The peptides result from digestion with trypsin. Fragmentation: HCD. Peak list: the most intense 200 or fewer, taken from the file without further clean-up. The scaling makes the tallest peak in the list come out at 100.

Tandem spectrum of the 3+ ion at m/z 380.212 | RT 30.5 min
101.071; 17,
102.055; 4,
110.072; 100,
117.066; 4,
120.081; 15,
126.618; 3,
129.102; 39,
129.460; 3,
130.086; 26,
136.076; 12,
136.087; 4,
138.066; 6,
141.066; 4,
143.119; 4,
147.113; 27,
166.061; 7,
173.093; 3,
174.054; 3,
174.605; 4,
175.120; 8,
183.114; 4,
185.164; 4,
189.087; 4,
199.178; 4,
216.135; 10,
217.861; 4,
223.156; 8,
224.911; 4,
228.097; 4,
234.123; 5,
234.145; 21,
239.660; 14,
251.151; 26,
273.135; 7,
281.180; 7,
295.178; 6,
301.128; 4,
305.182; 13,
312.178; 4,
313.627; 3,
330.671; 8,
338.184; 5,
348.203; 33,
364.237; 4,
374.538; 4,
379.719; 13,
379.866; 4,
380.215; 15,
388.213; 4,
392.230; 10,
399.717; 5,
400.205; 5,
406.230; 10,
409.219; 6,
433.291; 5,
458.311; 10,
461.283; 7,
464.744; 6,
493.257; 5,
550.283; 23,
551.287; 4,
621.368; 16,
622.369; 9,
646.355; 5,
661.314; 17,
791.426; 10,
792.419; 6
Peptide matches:
1) PLHLQGSTASK [secure]
Mods: none; Bond coverage: 9 of 10; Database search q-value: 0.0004; Neutral mass: 1137.614 Da
Assigned peaks: 101.071: immonium Q, 110.072: immonium H, 129.102: y1-H2O, 130.086: y1-NH3, 147.113: y1, 173.093: internal TA, 174.605: b3²⁺, 189.087: internal ST, 216.135: y2-H2O, 223.156: internal LH-CO, 234.145: y2, 251.151: internal LH, 295.178: b5²⁺, 305.182: y3, 330.671: y7-H2O²⁺, 348.203: b3, 364.237: internal LHL, 374.538: parent-NH3³⁺, 406.230: y4, 433.291: a4, 461.283: b4, 464.744: y9²⁺, 493.257: y5, 550.283: y6, 551.287: y6 iso1, 661.314: y7-NH3, 791.426: y8